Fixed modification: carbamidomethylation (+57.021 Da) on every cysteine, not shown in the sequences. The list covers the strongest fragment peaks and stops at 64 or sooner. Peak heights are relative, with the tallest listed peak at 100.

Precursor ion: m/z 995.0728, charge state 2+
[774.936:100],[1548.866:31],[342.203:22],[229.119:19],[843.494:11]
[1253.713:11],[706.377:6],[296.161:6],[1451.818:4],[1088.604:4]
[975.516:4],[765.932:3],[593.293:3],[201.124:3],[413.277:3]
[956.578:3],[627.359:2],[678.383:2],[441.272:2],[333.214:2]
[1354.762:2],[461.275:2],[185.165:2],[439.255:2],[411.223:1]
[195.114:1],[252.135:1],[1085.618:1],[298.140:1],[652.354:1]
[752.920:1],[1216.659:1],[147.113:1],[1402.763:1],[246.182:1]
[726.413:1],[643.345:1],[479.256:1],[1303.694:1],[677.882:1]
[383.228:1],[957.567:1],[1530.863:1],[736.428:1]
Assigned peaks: 147.113 [y1], 246.182 [y2], 333.214 [y3], 461.275 [y4], 843.494 [y8], 956.578 [y9], 1085.618 [y10], 1253.713 [y12], 627.359 [y12^2+], 1354.762 [y13], 677.882 [y13^2+], 1451.818 [y14], 726.413 [y14^2+], 1548.866 [y15], 774.936 [y15^2+], 229.119 [b2], 342.203 [b3], 441.272 [b4], 736.428 [b7], 1530.863 [y15-H2O], 765.932 [y15-H2O^2+], 201.124 [a2], 413.277 [a4], 195.114 [int. PP], 296.161 [int. PPT], 298.140 [int. PAE], 383.228 [int. IPTA], 411.223 [int. PAEI], 439.255 [int. ELVP], 593.293 [int. PPTPAE]
Proposed sequence: VELVPPTPAEIPTAIQSVK
Assignment confidence: high, 99%
PTMs: none
Elemental formula: C91H153N21O28
Theoretical neutral mass: 1988.1194 Da
Bonds covered: 13 of 18
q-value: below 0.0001
Organism: Mus musculus
Measured neutral mass: 1988.131 Da
Order not shown by the fragments: V1-E2, P8-A9, P12-I15

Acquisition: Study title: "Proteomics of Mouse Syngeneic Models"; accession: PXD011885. Source organism: Mus musculus. The sample: strain: EL4; tumor type: T cell lymphoma; extract: membrane-enriched fraction. The proteins were cleaved with trypsin. These are HCD spectra acquired on Q Exactive.